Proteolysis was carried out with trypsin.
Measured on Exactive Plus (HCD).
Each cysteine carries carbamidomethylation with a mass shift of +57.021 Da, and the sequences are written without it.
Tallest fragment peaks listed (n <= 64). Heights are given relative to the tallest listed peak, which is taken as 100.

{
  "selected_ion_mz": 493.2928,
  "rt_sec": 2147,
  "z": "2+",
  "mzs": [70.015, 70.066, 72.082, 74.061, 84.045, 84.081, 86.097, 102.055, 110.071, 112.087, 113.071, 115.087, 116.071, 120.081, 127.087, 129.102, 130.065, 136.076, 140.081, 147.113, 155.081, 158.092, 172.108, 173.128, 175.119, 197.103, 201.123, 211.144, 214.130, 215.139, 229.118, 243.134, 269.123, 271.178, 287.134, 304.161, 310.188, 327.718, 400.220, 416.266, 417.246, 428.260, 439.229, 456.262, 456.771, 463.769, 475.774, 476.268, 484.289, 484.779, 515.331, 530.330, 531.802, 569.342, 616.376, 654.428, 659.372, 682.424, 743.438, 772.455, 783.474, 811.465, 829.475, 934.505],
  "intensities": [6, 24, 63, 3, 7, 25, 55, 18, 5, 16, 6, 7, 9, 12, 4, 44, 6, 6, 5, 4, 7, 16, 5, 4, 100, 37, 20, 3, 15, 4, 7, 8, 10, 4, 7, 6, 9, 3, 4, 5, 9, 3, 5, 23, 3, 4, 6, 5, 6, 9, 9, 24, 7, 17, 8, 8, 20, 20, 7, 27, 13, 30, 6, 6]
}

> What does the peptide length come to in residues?
Residues: 8.

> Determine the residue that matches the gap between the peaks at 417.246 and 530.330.
Difference 113.084, in line with leucine or isoleucine (L/I) (residue mass 113.084).

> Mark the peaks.
175.119	y1
304.161	y2
417.246	y3
530.330	y4
659.372	y5
772.455	y6
214.130	b2
569.342	b5
682.424	b6
811.465	b7
158.092	y1-NH3
287.134	y2-NH3
400.220	y3-NH3
197.103	b2-NH3
310.188	b3-NH3
439.229	b4-NH3
654.428	a6
783.474	a7
484.289	parent-H2O++
484.779	parent-NH3++
215.139	LE-CO internal
243.134	LE internal
84.045	imm E-H2O
86.097	imm L/I
102.055	imm E
112.087	imm R-NH3

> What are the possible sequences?
GRLELLER
Certainty: 0.99
Alternative assignments: none in contention

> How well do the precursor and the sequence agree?
With a calculated m/z of 493.2931, the error comes to -0.6 ppm.

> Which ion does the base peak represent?
m/z 175.119 is y1: the last residue (R), charge 1+.

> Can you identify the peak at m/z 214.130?
The signal at m/z 214.130 is annotated b2: the first 2 residues (GR), charge 1+.